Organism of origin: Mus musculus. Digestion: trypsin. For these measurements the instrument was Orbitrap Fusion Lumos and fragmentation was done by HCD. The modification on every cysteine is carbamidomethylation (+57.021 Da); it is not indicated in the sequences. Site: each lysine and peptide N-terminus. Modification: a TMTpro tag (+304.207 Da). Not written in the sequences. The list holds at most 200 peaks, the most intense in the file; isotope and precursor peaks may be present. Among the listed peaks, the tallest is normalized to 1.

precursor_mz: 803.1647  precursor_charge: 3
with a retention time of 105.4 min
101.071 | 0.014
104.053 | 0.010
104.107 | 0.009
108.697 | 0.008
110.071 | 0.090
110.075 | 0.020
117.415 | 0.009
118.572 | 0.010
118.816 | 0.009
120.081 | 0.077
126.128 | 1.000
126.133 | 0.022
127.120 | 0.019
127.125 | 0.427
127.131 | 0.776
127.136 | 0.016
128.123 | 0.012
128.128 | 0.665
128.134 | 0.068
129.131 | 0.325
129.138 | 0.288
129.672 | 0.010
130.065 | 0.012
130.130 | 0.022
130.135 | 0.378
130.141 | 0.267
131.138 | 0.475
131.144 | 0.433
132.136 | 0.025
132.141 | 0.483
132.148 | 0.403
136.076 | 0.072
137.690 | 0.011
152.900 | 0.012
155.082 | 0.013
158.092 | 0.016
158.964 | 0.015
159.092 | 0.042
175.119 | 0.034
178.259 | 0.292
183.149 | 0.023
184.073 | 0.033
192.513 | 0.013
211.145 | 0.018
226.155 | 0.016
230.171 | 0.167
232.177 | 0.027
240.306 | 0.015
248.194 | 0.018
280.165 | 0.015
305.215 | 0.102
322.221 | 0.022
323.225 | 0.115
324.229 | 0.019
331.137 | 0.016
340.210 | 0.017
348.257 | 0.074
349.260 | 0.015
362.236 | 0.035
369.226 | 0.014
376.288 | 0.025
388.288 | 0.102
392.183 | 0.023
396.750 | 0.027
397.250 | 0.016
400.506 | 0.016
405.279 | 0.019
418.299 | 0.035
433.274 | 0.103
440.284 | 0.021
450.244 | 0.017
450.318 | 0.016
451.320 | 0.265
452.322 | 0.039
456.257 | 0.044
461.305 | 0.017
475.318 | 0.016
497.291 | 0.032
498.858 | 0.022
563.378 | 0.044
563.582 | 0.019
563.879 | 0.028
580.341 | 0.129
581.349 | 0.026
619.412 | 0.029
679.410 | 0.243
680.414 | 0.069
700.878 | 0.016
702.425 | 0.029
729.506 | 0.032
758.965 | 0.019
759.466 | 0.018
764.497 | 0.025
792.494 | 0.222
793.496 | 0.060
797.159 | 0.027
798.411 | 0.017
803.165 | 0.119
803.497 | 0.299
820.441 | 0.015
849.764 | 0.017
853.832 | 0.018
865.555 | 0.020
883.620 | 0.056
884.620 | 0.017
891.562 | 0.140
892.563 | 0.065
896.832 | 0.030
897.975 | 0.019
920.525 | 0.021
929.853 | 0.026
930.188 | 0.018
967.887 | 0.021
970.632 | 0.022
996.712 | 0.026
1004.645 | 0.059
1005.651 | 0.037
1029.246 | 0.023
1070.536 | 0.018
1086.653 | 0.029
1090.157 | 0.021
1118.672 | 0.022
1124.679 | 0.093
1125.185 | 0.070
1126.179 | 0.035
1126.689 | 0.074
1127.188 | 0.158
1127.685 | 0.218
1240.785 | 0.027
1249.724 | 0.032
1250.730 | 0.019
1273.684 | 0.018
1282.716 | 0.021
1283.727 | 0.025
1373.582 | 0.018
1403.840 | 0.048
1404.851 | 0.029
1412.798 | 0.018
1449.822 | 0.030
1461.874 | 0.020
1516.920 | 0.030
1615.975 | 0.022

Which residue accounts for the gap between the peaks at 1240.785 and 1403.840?
Subtraction gives 163.055, which matches the residue mass of tyrosine (Y) (163.063).

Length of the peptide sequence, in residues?
It contains 13 residues.

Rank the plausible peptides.
GAFVLVLYDEIKK
Confidence in the match: 0.99

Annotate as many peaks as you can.
  451.320 y1
  883.620 y2
  996.712 y3
  498.858 y3^2+
  563.378 y4^2+
  1240.785 y5
  1403.840 y6
  702.425 y6^2+
  1516.920 y7
  758.965 y7^2+
  362.236 b1
  433.274 b2
  580.341 b3
  679.410 b4
  792.494 b5
  891.562 b6
  1004.645 b7
  405.279 a2
  764.497 a5
  797.159 prec-18^3+
  803.165 prec^3+
  392.183 internal LYD
  120.081 Imm-F
  136.076 Imm-Y
  305.215 tag ion
  126.128 tag reporter
  126.133 tag reporter
  127.120 tag reporter
  127.125 tag reporter
  127.131 tag reporter
  127.136 tag reporter
  128.123 tag reporter
  128.128 tag reporter
  128.134 tag reporter
  129.131 tag reporter
  129.138 tag reporter
  130.130 tag reporter
  130.135 tag reporter
  130.141 tag reporter
  131.138 tag reporter
  131.144 tag reporter
  132.136 tag reporter
  132.141 tag reporter
  132.148 tag reporter
  452.322 y1 iso1
  563.879 y4^2+ iso1
  581.349 b3 iso1
  680.414 b4 iso1
  759.466 y7^2+ iso1
  793.496 b5 iso1
  803.497 prec^3+ iso1
  884.620 y2 iso1
  892.563 b6 iso1
  1005.651 b7 iso1
  1404.851 y6 iso1

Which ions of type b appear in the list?
b1, b2, b3, b4, b5, b6 and b7.